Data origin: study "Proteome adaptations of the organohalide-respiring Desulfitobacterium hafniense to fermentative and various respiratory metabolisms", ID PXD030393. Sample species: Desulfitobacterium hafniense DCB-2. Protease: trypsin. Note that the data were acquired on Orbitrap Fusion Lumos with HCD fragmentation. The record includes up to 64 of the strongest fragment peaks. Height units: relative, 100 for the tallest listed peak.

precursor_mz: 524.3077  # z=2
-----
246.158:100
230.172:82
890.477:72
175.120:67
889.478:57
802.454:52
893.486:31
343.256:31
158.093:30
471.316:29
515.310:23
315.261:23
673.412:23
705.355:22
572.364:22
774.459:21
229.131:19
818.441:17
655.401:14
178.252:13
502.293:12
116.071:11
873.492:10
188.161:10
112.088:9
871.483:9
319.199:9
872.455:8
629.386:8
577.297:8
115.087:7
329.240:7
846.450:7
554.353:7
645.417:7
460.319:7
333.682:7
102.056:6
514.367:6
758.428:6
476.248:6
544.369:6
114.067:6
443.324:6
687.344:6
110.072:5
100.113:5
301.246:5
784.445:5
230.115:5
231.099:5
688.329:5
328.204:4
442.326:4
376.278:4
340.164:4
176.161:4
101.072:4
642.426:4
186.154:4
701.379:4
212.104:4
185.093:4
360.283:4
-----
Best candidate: [TMT6plex]-IQTTEAR (0.99)
Formula: C41[13C]4H79N12[15N]O15
Calculated monoisotopic mass: 1046.5923 Da
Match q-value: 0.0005
Protein's organism: Desulfitobacterium hafniense
Observed mass: 1046.601 Da
Peak labels: 175.12 = y1 | 246.16 = y2 | 476.25 = y4 | 577.30 = y5 | 705.36 = y6 | 343.26 = b1 | 471.32 = b2 | 572.36 = b3 | 673.41 = b4 | 802.45 = b5 | 873.49 = b6 | 158.09 = y1-NH3 | 229.13 = y2-NH3 | 230.12 = y4-NH3^2 | 687.34 = y6-H2O | 688.33 = y6-NH3 | 554.35 = b3-H2O | 655.40 = b4-H2O | 784.45 = b5-H2O | 315.26 = a1 | 443.32 = a2 | 544.37 = a3 | 645.42 = a4 | 774.46 = a5 | 231.10 = internal TE | 101.07 = imm Q | 102.06 = imm E | 112.09 = imm R-NH3 | 230.17 = whole tag